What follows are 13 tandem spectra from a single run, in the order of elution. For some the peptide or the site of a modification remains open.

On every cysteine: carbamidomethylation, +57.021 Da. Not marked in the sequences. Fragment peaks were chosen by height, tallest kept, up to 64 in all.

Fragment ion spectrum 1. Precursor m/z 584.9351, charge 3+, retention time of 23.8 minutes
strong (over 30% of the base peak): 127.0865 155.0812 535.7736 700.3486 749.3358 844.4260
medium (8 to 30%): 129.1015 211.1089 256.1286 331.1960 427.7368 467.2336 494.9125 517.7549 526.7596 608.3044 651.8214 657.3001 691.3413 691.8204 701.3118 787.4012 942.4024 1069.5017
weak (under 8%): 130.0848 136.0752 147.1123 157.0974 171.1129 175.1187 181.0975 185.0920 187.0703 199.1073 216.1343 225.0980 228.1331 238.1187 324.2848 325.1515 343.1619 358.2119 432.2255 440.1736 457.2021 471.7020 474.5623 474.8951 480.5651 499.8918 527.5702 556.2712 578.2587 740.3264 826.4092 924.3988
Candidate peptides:
  GPTPSGTNVGSSGRS[Phospho]PSK [0.75]
  GPTPSGTNVGSS[Phospho]GRSPSK [0.15]
  GPTPSGTNVGS[Phospho]SGRSPSK [0.05]
Protein match: Protein transport protein Sec61 subunit beta (SEC61B, P60468) | Residues: 3-20
Peak annotations for the leading candidate: a2+ (127.0865) | y1-H2O+ (129.1015) | y1-NH3+ (130.0848) | y1+ (147.1123) | b2+ (155.0812) | y3-H2O++ (157.0974) | int. PT-CO (171.1129) | int. PT-H2O (181.0975) | int. PS (185.0920) | int. PT (199.1073) | y2-H2O+ (216.1343) | a3+ (228.1331) | b3-H2O+ (238.1187) | b3+ (256.1286) | y3+ (331.1960) | int. TPSG (343.1619) | int. PSGTN (457.2021) | y9++ (471.7020) | y15+++ (499.8918) | int. PSGTNV (556.2712) | y11++ (578.2587) | y13-H3PO4++ (608.3044) | y14-H3PO4++ (651.8214) | y13++ (657.3001) | y15-H3PO4++ (700.3486) | y15-H2O++ (740.3264) | y15++ (749.3358) | y8-H3PO4+ (787.4012) | y9-H3PO4+ (844.4260) | y9-H2O+ (924.3988) | y9+ (942.4024)

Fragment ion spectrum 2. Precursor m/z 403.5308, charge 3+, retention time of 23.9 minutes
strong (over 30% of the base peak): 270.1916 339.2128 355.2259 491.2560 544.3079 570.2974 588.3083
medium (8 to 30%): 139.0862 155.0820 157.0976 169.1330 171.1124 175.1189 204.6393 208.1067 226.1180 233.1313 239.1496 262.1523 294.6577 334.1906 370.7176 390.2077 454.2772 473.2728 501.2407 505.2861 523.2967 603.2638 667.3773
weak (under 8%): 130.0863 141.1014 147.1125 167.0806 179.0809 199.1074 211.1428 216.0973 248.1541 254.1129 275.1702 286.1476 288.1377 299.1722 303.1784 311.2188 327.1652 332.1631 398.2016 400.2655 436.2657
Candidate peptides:
  RLS[Phospho]PSPTSQR [0.85]
  RLSPS[Phospho]PTSQR [0.10]
Chemical formula: C46H82N17O19P | Theoretical neutral mass: 1207.5711 Da | Protein match: Prelamin-A/C (LMNA, P02545) | Residues: 388-397
Peak annotations for the leading candidate: int. PT-CO (171.1124) | y1+ (175.1189) | int. PT (199.1074) | int. SQ (216.0973) | b5-H3PO4++ (262.1523) | b2+ (270.1916) | y2-NH3+ (286.1476) | y5++ (294.6577) | y2+ (303.1784) | b3-H3PO4+ (339.2128) | y3+ (390.2077) | b4-H3PO4+ (436.2657) | y4+ (491.2560) | b5-H3PO4+ (523.2967) | y5-H2O+ (570.2974) | y5+ (588.3083) | b5-H2O+ (603.2638)

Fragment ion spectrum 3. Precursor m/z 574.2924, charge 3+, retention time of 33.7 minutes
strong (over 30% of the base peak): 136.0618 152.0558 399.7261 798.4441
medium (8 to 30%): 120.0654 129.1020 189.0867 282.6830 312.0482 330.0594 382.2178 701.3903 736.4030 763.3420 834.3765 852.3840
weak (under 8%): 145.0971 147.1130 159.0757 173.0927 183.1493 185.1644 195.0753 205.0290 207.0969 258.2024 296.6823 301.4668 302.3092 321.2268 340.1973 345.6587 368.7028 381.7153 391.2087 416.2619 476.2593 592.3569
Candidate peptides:
  KPLTS[Phospho]SSAAPQRPIST [0.40]
  KPLT[Phospho]SSSAAPQRPIST [0.25]
  KPLTSS[Phospho]SAAPQRPIST [0.25]
  KPLTSSS[Phospho]AAPQRPIST [0.05]
Protein match: Microtubule-associated protein RP/EB family member 1 (MAPRE1, Q15691) | Residues: 151-166
Peak annotations for the leading candidate: y1+ (120.0654) | int. SA (159.0757) | y2-H2O+ (189.0867) | y2+ (207.0969) | b3-H2O+ (321.2268) | int. PQR (382.2178) | y7-NH3++ (391.2087) | y7++ (399.7261) | int. PQRPI (592.3569) | y6+ (701.3903) | b7-H2O+ (763.3420) | y7+ (798.4441) | b8-H2O+ (834.3765) | b8+ (852.3840)

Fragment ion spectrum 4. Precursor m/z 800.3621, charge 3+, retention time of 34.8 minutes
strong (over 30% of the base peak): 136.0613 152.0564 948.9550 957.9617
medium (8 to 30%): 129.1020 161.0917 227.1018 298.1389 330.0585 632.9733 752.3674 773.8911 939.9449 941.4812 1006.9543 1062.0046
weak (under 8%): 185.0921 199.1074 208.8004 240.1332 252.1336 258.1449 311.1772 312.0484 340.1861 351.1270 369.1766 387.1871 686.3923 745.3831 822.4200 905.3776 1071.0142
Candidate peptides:
  KEKPELSEPSHLNGPSS[Phospho]DPEAA [0.45]
  KEKPELSEPSHLNGPS[Phospho]SDPEAA [0.45]
Protein match: Serine/threonine-protein kinase WNK1 (WNK1, Q9H4A3) | Residues: 1996-2017
Peak annotations for the leading candidate: y2+ (161.0917) | b2-H2O+ (240.1332) | b2+ (258.1449) | int. PEA (298.1389) | int. PEL (340.1861) | y4-H2O+ (369.1766) | y4+ (387.1871) | b13++ (745.3831) | b14++ (773.8911) | b15++ (822.4200) | b8+ (941.4812) | b18-H3PO4++ (957.9617) | b18++ (1006.9543) | b20-H3PO4++ (1071.0142)

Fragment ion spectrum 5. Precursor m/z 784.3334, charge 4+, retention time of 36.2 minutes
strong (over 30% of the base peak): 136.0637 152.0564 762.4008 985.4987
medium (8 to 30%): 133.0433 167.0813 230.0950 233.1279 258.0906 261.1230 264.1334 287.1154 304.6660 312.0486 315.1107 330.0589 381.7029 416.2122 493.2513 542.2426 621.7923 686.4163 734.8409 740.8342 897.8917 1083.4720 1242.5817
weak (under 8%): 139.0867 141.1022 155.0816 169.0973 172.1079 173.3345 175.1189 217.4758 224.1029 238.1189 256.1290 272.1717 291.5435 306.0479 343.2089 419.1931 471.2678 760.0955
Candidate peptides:
  YPASQASRPQSFCPGCPCPGS[Phospho]PGHQAPR [0.90]
Chemical formula: C128H193N42O43PS3 | Theoretical neutral mass: 3133.3106 Da | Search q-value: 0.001 | Protein match: Transmembrane channel-like protein 8 (TMC8, Q8IU68) | Residues: 663-690
Peak annotations: Imm-C(cam) (133.0433) | int. PA-CO (141.1022) | int. PG (155.0816) | int. PA (169.0973) | y3++ (172.1079) | y1+ (175.1189) | int. CP-CO (230.0950) | a2+ (233.1279) | int. PAS-H2O (238.1189) | int. PAS (256.1290) | int. CP (258.0906) | b2+ (261.1230) | y2+ (272.1717) | y5++ (304.6660) | int. CPG (315.1107) | y3+ (343.2089) | y7++ (381.7029) | y8-H3PO4++ (416.2122) | b4+ (419.1931) | y4+ (471.2678) | y10-H3PO4++ (493.2513) | y10++ (542.2426) | y12-H3PO4++ (621.7923) | b13++ (740.8342) | y7+ (762.4008) | b16++ (897.8917) | y10-H3PO4+ (985.4987) | y10+ (1083.4720) | y12-H3PO4+ (1242.5817)

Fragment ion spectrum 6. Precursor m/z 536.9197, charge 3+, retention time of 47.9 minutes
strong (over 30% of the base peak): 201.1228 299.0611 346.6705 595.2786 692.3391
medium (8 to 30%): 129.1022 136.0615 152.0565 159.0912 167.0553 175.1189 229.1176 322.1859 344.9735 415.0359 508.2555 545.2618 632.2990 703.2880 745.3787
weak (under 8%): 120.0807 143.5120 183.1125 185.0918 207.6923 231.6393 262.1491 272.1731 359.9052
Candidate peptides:
  YFKPS[Phospho]LTPSGEFR [0.65]
  YFKPSLT[Phospho]PSGEFR [0.20]
  Y[Phospho]FKPSLTPSGEFR [0.10]
Protein match: Nuclear pore complex protein Nup153 (NUP153, P49790) | Residues: 382-394
Peak annotations for the leading candidate: Imm-F (120.0807) | y1+ (175.1189) | y2+ (322.1859) | y6++ (346.6705) | y4+ (508.2555) | y5+ (595.2786) | y6+ (692.3391) | b5+ (703.2880)

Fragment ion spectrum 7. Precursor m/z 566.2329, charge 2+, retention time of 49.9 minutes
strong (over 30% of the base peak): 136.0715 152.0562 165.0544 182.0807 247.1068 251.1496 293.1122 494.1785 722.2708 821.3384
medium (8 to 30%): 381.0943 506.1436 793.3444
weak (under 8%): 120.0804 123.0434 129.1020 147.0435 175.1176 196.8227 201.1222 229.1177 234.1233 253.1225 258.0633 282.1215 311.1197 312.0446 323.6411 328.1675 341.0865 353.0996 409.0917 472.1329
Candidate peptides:
  LHY[Phospho]PMVEY [0.99]
Chemical formula: C50H71N10O16PS | Theoretical neutral mass: 1130.4508 Da | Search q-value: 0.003 | Protein match: Utrophin (UTRN, P46939) | Residues: 3109-3116
Peak annotations: y1+ (182.0807) | int. VE-CO (201.1222) | int. VE (229.1177) | b2+ (251.1496) | y2-H2O+ (293.1122) | y2+ (311.1197) | int. PMV (328.1675) | int. Y[Phospho]P (341.0865) | int. HY[Phospho]-CO (353.0996) | int. HY[Phospho] (381.0943) | b3+ (494.1785) | b5+ (722.2708) | a6+ (793.3444) | b6+ (821.3384)

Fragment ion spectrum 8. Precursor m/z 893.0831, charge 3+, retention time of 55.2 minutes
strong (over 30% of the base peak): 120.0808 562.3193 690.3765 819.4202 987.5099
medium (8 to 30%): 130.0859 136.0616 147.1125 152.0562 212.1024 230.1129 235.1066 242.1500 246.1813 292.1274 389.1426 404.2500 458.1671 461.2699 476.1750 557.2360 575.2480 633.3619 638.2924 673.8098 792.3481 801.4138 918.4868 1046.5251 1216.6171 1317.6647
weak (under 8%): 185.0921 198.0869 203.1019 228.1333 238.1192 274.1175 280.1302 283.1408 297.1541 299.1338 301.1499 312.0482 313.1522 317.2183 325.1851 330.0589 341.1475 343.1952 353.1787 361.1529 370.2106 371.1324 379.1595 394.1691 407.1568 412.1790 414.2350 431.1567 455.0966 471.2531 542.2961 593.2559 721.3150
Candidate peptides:
  N[Deamidated]GFS[Phospho]SVQATQLQTTQSVEGATGSAVK [0.85]
Chemical formula: C108H178N31O46P | Theoretical neutral mass: 2676.2280 Da | Protein match: Ubiquitin-associated protein 2-like (UBAP2L, Q14157) | Residues: 619-644
Peak annotations: Imm-F (120.0808) | y1-NH3+ (130.0859) | y1+ (147.1125) | int. TT-H2O (185.0921) | int. TT (203.1019) | int. TQ-H2O (212.1024) | int. VQ (228.1333) | int. TQ (230.1129) | int. QL (242.1500) | y2+ (246.1813) | int. QAT-H2O (283.1408) | a3+ (292.1274) | int. QAT (301.1499) | y3+ (317.2183) | int. TQL-H2O (325.1851) | int. TQL (343.1952) | int. QLQ (370.2106) | b4-H3PO4+ (389.1426) | y4+ (404.2500) | int. ATQL (414.2350) | y5+ (461.2699) | int. TQLQ (471.2531) | b5-H3PO4+ (476.1750) | y6+ (562.3193) | b6-H3PO4+ (575.2480) | y7+ (633.3619) | y8+ (690.3765) | y9-H2O+ (801.4138) | y9+ (819.4202) | y10+ (918.4868) | y11-H2O+ (987.5099) | y13-H2O+ (1216.6171) | y14-H2O+ (1317.6647)

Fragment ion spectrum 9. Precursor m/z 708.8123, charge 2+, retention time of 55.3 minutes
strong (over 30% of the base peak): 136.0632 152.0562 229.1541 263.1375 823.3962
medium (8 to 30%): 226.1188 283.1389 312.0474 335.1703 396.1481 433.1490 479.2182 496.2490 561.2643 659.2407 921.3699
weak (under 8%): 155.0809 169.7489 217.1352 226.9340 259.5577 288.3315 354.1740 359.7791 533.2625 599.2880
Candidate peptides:
  GPQAAAPPAS[Phospho]PEPF [0.85]
Chemical formula: C61H90N15O22P | Theoretical neutral mass: 1415.6122 Da | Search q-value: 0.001 | Protein match: Trafficking protein particle complex subunit 12 (TRAPPC12, Q8WVT3) | Residues: 267-280
Peak annotations: b2+ (155.0809) | y2+ (263.1375) | b3+ (283.1389) | b4+ (354.1740) | int. PPAS[Phospho] (433.1490) | b6-NH3+ (479.2182) | b6+ (496.2490) | int. PPAS[Phospho]PE (659.2407) | y8-H3PO4+ (823.3962) | y8+ (921.3699)

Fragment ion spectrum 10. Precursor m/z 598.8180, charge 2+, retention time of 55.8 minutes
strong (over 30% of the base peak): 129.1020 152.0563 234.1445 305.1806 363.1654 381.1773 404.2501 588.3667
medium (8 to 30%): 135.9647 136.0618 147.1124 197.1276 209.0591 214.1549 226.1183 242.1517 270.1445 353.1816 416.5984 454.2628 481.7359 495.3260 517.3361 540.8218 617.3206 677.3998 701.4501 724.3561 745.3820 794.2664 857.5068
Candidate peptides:
  QLS[Phospho]SLALVASK [0.50]
  QLSS[Phospho]LALVASK [0.45]
Protein match: GEM-interacting protein (GMIP, Q9P107) | Residues: 883-893
Peak annotations for the leading candidate: y1-H2O+ (129.1020) | y1+ (147.1124) | a2+ (214.1549) | y2+ (234.1445) | b2+ (242.1517) | y3+ (305.1806) | y4+ (404.2501) | y5+ (517.3361) | y6+ (588.3667) | y7+ (701.4501) | y9-H3PO4+ (857.5068)

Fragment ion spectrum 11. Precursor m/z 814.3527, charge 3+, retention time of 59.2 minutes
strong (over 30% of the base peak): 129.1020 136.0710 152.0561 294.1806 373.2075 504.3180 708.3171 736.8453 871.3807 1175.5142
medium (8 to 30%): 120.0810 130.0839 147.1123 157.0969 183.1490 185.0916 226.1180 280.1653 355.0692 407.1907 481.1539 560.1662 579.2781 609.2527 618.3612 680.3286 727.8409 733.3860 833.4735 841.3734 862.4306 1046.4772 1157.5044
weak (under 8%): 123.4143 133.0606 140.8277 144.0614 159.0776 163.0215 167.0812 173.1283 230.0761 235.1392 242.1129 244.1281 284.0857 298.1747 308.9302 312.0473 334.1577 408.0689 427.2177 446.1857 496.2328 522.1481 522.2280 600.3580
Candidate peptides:
  KDSDYVYPSLES[Phospho]DEDNPIFK [0.95]
  KDSDYVYPS[Phospho]LESDEDNPIFK [0.05]
Chemical formula: C105H154N23O42P | Theoretical neutral mass: 2440.0359 Da | Protein match: Lysine-specific demethylase PHF2 (PHF2, O75151) | Residues: 871-890
Peak annotations for the leading candidate: Imm-F (120.0810) | y1-H2O+ (129.1020) | y1-NH3+ (130.0839) | y1+ (147.1123) | int. PS-CO (157.0969) | int. PS-H2O (167.0812) | int. PS (185.0916) | b2-H2O+ (226.1180) | int. DN (230.0761) | b2+ (244.1281) | int. PSL-H2O (280.1653) | y2+ (294.1806) | int. PSL (298.1747) | int. PSLE (427.2177) | b4+ (446.1857) | int. DSDY (481.1539) | y4+ (504.3180) | b5+ (609.2527) | y5+ (618.3612) | b6+ (708.3171) | y6+ (733.3860) | y13-H3PO4++ (736.8453) | y7+ (862.4306) | b7+ (871.3807) | y9-H3PO4+ (1046.4772) | y10-H3PO4+ (1175.5142)

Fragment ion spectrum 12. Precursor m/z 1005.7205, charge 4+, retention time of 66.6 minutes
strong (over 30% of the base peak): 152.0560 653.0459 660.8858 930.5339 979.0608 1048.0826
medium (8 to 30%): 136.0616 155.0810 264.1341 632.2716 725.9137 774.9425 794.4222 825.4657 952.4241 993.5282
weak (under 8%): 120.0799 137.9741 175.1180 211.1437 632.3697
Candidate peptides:
  GPLS[Phospho]QN[Deamidated]GS[Phospho]FGPSPVSGGECSPPLTVEPPVRPLSATLNR [0.40]
  GPLSQNGSFGPS[Phospho]PVSGGECS[Phospho]PPLTVEPPVRPLSATLNR selected as M+1 [0.05]
Peak annotations for the leading candidate: Imm-F (120.0799) | b2+ (155.0810) | y1+ (175.1180) | int. PL (211.1437) | y18+++ (653.0459) | y12++ (660.8858) | y14++ (774.9425) | y15++ (825.4657) | y17++ (930.5339) | y18++ (979.0608)

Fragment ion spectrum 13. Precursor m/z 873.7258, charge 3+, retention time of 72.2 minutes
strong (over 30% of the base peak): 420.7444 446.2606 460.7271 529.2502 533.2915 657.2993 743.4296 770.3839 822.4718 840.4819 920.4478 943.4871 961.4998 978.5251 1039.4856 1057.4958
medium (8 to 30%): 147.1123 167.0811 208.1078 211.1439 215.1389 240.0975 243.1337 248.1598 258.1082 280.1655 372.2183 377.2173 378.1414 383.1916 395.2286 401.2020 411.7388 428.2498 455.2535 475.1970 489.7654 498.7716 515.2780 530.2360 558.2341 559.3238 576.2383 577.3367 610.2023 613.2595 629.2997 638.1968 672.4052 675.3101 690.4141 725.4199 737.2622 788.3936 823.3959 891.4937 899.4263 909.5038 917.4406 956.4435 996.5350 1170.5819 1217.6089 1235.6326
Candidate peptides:
  T[Phospho]PS[Phospho]PLVLEGTIEQSSPPLS[Phospho]PTTK [0.70]
  T[Phospho]PS[Phospho]PLVLEGTIEQSS[Phospho]PPLSPTTK [0.10]
  TPS[Phospho]PLVLEGT[Phospho]IEQSSPPLS[Phospho]PTTK [0.10]
  T[Phospho]PSPLVLEGT[Phospho]IEQSSPPLS[Phospho]PTTK [0.05]
Protein match: Lymphocyte-specific protein 1 (LSP1, P33241) | Residues: 175-197
Peak annotations for the leading candidate: y1+ (147.1123) | int. PL (211.1439) | int. TI (215.1389) | int. EQ-H2O (240.0975) | int. LE (243.1337) | y2+ (248.1598) | int. EQ (258.1082) | int. S[Phospho]PL (378.1414) | int. SPPL (395.2286) | int. LEGT (401.2020) | y8-H3PO4++ (411.7388) | y4-H2O+ (428.2498) | y4+ (446.2606) | y9-H3PO4++ (455.2535) | y8++ (460.7271) | int. PS[Phospho]PL (475.1970) | y10-H3PO4++ (498.7716) | y5-H3PO4+ (515.2780) | b5-H3PO4+ (558.2341) | int. PLS[Phospho]PT (576.2383) | y5+ (613.2595) | b5-H2O+ (638.1968) | b6-H3PO4+ (657.2993) | y7-H3PO4+ (725.4199) | b6-H2O+ (737.2622) | b7-H3PO4+ (770.3839) | y8-H3PO4+ (822.4718) | y7+ (823.3959) | b8-H3PO4+ (899.4263) | y9-H3PO4+ (909.5038) | y8+ (920.4478) | b9-H3PO4+ (956.4435) | y10-H3PO4+ (996.5350) | b10-H3PO4+ (1057.4958) | b11-H3PO4+ (1170.5819)

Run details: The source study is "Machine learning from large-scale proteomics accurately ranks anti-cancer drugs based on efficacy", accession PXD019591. The sample originates from Homo sapiens. The sample: material: cancer cell line. Protein cleavage by trypsin. Run on Q Exactive Plus.